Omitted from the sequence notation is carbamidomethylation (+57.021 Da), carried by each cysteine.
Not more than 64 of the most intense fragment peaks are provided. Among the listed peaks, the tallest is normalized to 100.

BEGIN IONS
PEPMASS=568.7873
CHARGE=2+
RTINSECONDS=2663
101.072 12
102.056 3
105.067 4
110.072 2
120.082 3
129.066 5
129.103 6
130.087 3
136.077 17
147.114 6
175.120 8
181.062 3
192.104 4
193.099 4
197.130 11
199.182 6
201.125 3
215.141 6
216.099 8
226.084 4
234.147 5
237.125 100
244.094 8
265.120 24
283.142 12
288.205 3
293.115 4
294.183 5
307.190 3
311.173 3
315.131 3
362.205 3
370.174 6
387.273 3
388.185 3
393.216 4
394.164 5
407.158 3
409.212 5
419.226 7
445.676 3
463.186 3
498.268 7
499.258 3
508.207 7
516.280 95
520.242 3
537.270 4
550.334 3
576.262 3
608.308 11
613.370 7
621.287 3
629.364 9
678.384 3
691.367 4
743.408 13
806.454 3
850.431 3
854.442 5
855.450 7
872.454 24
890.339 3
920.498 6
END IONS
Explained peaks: 147.114 -> y1 +K | 234.147 -> y2 +S | 362.205 -> y3 +Q | 419.226 -> y4 +G | 516.280 -> y5 +P | 629.364 -> y6 +I | 743.408 -> y7 +N | 872.454 -> y8 +E | 265.120 -> b2 +TY | 394.164 -> b3 +E | 508.207 -> b4 +N | 621.287 -> b5 +I | 129.103 -> y1-H2O | 130.087 -> y1-NH3 | 498.268 -> y5-H2O | 499.258 -> y5-NH3 | 854.442 -> y8-H2O | 237.125 -> a2 | 216.099 -> int. QS | 226.084 -> int. EN-H2O | 244.094 -> int. EN | 283.142 -> int. PGQ | 293.115 -> int. YE | 370.174 -> int. PGQS | 407.158 -> int. YEN | 520.242 -> int. YENI | 101.072 -> immonium Q | 102.056 -> immonium E | 136.077 -> immonium Y
Best hit: TYENIPGQSK, high
Modifications: none | Calculated monoisotopic mass: 1135.5510 Da | Precursor error: +8.0 ppm | Explained intensity: 72% | Bonds covered: 8 of 9 | Protein: Importin-5 (IPO5, O00410) | Protein positions: 32-41

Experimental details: This one is from Homo sapiens. Recorded for this sample: method: Q Exactive, LC-MS/MS. The method of fragmentation was HCD.